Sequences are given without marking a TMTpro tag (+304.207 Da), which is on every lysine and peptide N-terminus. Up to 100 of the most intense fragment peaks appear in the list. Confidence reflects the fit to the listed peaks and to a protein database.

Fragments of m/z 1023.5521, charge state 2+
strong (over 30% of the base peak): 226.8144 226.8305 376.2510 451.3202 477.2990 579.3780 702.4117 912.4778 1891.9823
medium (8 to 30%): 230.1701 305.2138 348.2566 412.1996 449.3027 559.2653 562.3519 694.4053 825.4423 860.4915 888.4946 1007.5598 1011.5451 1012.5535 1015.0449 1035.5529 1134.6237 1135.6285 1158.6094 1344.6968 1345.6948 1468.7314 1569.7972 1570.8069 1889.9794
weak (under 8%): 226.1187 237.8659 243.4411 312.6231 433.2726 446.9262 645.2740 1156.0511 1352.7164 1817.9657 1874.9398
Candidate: ATPQWFVSMDQK 0.99
Modifications: only the fixed ones
Formula: C81[13C]14H146N18[15N]4O25S
Calculated monoisotopic mass: 2045.0901 Da
Matched intensity: 75%
Backbone bonds with an ion: 10 of 11
Order not fixed by the main ion series: P3-Q4
Fragment annotation:
internal-PQ: 226.1187
whole tag: 305.2138
a1: 348.2566
b1: 376.2510
internal-PQW: 412.1996
a2: 449.3027
y1: 451.3202
b2: 477.2990
internal-PQWF: 559.2653
y2-NH3: 562.3519
y2: 579.3780
y3: 694.4053
b4: 702.4117
y4: 825.4423
a5: 860.4915
b5: 888.4946
y5: 912.4778
a6: 1007.5598
y6: 1011.5451
y6 M+1: 1012.5535
precursor-NH3^2: 1015.0449
b6: 1035.5529
b7: 1134.6237
b7 M+1: 1135.6285
y7: 1158.6094
y8: 1344.6968
y8 M+1: 1345.6948
b9: 1352.7164
y10: 1569.7972
y10 M+1: 1570.8069

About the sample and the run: Digestion of the proteins employed trypsin. Mass spectrometer: Orbitrap Fusion Lumos.